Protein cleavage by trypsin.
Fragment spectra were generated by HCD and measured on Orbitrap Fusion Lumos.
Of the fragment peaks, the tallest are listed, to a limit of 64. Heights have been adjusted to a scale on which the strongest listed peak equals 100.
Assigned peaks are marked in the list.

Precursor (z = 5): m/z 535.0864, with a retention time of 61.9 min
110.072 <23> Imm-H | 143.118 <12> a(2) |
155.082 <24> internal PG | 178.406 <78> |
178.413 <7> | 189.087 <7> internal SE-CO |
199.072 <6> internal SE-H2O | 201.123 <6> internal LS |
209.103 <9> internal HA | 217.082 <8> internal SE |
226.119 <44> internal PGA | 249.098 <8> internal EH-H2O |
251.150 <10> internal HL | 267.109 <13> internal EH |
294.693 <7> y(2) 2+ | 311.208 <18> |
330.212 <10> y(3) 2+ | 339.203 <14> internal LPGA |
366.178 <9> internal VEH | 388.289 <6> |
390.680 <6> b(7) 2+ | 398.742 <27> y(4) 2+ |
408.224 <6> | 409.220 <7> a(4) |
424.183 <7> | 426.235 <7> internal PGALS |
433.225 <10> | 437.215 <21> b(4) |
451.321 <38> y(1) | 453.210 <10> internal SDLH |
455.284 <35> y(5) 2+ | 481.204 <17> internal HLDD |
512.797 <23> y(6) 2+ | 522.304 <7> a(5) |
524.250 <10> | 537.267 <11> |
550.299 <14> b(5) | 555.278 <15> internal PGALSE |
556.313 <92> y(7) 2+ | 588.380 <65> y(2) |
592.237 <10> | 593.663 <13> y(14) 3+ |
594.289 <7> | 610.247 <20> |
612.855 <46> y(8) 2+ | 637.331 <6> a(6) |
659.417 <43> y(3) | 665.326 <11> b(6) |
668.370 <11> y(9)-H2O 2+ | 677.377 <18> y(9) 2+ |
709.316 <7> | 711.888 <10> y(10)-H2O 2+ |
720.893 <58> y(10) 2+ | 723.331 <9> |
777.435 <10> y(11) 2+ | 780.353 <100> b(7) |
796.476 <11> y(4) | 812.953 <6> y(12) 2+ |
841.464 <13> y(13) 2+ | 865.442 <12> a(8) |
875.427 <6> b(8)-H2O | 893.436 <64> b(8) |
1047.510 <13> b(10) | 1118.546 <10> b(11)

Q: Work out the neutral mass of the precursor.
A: Computed: 2670.396 Da. Method: (m/z − 1.00728) × 5.

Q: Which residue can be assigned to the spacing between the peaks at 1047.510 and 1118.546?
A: Taking the difference yields 71.036, in agreement with alanine (A), residue mass 71.037.

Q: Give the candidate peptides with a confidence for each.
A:
1. AVEHLDDLPGALSELSDLHAHK(+304.21) [near certain, 99%]

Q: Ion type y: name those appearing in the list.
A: y1, y2, y3, y4, y5, y6, y7, y8, y9, y10, y11, y12, y13 and y14.

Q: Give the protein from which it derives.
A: Hemoglobin subunit alpha (HBA, P01966, Bos taurus), residues 70 to 91.